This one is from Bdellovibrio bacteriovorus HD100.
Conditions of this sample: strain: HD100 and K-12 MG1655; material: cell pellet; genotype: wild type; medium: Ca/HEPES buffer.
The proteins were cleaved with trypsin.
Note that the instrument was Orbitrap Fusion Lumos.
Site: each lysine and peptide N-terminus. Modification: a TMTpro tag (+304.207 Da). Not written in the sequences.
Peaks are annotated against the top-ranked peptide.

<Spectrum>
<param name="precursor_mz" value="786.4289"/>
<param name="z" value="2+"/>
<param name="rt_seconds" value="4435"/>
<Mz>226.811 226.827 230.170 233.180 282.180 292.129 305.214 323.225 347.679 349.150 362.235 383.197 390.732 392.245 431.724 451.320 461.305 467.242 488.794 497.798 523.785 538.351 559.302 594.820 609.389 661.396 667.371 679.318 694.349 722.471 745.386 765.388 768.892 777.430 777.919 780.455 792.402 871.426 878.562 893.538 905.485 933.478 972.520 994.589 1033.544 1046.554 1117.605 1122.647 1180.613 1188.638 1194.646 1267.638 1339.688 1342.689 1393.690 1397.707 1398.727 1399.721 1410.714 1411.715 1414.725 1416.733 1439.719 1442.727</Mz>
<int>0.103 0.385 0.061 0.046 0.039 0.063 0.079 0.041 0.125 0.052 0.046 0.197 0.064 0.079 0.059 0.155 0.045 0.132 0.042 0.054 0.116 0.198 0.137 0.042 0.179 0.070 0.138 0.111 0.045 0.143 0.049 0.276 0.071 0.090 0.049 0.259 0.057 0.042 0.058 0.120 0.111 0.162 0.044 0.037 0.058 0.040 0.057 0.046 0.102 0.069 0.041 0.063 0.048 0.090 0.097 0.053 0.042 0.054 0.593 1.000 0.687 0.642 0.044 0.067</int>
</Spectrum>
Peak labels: 305.214 = intact tag, 392.245 = b1, 667.371 = b3, 679.318 = y6, 777.430 = precursor-H2O++, 777.919 = precursor-NH3++, 780.455 = b4, 792.402 = y7, 893.538 = b5, 905.485 = y8, 994.589 = b6, 1033.544 = y9, 1122.647 = b7, 1180.613 = y10
Candidate: SFQLITQMSGR (0.99)
PTMs: only the fixed ones; Precursor error: -1.9 ppm; Species: Bdellovibrio bacteriovorus; Measured neutral mass: 1570.843 Da